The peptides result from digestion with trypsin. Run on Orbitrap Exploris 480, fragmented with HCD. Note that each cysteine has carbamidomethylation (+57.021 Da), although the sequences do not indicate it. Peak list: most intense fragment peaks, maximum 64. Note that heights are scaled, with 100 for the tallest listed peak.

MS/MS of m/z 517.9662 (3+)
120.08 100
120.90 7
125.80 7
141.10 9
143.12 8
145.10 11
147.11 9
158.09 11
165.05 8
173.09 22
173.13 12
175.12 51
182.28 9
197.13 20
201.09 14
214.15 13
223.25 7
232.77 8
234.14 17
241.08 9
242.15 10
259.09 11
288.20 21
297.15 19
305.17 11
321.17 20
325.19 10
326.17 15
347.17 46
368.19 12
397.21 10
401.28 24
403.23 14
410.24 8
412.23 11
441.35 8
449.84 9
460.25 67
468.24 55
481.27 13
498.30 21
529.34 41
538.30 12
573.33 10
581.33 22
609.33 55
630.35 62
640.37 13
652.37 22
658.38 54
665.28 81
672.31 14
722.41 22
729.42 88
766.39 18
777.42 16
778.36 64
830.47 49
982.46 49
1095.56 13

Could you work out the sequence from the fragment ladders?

For the precursor at m/z 517.9662 in charge state 3+, the neutral mass is 1550.877 Da.

We read the y series from the C-terminus, starting from water plus a proton (19.018):
y1 175.12: +156.10 = R
y2 288.20: +113.08 = L/I
y3 401.28: +113.08 = L/I
y4 529.34: +128.06 = Q
y5 658.38: +129.04 = E
y6 729.42: +71.04 = A
y7 830.47: +101.05 = T
From the final y ion to the whole peptide (MH+): 721.41 = residues not identified by this step

For the b series, read from the N-terminus and start from a proton (1.007):
b? 368.19: +367.18 = residues not identified by this step
b? 481.27: +113.08 = L/I
b? 609.33: +128.06 = Q
b? 722.41: +113.08 = L/I

From these steps alone: {367.18}LQLTAEQLLR. Leu and Ile weigh the same, so both are written L.

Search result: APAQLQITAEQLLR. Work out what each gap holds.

The gap of 367.18 is APAQ, calculated 367.186.
Calculated mass 1550.878 Da; observed 1550.877 Da.

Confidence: 99%
Labelled peaks:
729.42,y6
609.33,b6
658.38,y5
175.12,y1
830.47,y7
529.34,y4
401.28,y3
722.41,b7
288.20,y2
297.15,internal PAQ
481.27,b5
640.37,y5-H2O
368.19,b4
158.09,y1-NH3
141.10,a2
410.24,internal PAQL